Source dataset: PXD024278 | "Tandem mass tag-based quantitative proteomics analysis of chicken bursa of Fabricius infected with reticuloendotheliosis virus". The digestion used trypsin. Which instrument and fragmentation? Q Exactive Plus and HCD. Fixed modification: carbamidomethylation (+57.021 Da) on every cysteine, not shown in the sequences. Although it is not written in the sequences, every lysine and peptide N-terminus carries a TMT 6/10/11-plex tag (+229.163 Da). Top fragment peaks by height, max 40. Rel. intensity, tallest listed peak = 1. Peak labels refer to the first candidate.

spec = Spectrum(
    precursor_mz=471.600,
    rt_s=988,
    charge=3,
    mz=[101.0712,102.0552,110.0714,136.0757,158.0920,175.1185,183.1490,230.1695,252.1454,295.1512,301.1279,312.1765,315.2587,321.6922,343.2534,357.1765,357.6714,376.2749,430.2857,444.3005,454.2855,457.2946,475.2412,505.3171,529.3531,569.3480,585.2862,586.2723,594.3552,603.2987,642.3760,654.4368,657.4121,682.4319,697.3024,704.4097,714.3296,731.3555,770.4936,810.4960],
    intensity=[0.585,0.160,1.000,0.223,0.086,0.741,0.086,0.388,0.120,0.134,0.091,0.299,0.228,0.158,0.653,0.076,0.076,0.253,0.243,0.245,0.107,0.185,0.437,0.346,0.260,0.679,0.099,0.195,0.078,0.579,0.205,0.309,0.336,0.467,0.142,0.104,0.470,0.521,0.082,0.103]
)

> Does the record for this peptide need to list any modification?
Modifications to report: none.

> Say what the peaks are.
175.1185 y1, 312.1765 y2, 475.2412 y3, 603.2987 y4, 731.3555 y5, 343.2534 b1, 569.3480 b3, 682.4319 b4, 810.4960 b5, 158.0920 y1-NH3, 295.1512 y2-NH3, 585.2862 y4-H2O, 586.2723 y4-NH3, 714.3296 y5-NH3, 357.6714 y5-NH3++, 454.2855 b2-H2O, 315.2587 a1, 444.3005 a2, 654.4368 a4, 301.1279 internal YH, 101.0712 imm Q, 102.0552 imm E, 110.0714 imm H, 136.0757 imm Y, 230.1695 intact tag

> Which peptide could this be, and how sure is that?
LEPLQQYHR (0.99)

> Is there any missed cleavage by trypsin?
No, none.

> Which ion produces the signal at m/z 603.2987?
At m/z 603.2987: y4, corresponding to the last 4 residues (QYHR), charge 1+.

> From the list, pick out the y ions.
y1, y2, y3, y4 and y5.